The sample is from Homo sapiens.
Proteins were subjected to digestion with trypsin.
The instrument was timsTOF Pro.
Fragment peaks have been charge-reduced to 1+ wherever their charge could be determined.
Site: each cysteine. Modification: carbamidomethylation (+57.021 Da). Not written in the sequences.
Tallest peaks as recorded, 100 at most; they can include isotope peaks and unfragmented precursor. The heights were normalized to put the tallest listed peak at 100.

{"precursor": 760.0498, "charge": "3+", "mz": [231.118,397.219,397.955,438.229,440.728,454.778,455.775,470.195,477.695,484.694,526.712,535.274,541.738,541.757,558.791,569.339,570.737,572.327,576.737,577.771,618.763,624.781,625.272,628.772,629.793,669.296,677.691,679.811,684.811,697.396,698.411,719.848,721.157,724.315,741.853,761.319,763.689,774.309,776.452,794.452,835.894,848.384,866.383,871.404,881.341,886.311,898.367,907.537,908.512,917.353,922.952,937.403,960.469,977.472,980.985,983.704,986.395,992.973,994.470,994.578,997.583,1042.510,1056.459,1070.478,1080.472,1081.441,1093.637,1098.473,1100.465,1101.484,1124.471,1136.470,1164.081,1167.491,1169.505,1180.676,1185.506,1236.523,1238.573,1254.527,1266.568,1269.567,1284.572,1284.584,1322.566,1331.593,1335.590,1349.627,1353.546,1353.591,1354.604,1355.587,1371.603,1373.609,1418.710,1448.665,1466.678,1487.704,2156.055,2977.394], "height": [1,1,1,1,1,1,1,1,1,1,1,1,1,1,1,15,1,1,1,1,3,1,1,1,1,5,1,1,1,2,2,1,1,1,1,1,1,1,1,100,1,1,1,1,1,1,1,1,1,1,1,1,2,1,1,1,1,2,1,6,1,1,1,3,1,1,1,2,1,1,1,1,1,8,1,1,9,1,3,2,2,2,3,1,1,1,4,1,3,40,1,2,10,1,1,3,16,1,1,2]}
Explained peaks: y5 569.339, y6 697.396, y7 794.452, y8 907.537, y9 994.578, y10 1093.637, y11 1180.676, b6 669.296, b8 898.367, b10 1098.473, b11 1185.506, b12 1284.572, b13 1371.603, y7-H2O 776.452, y17-NH3 2+ 922.952, b8-NH3 881.341, b10-H2O 1080.472, b10-NH3 1081.441, b11-H2O 1167.491, b12-H2O 1266.568, b13-H2O 1353.591, b14-H2O 1466.678, a10 1070.478, b13-H2O 13C 1354.604
First choice: VETSDHDNSLSVSIPQPSPLR
Certainty: 90%
PTMs: none | Monoisotopic mass: 2277.1237 Da | From protein: Aggrecan core protein (ACAN, P16112) | Position in protein: 20-40 | Peptide ends: one end was not made by the enzyme | Order not shown by the fragments: V1-H6, D7-N8, S9-L10, P17-R21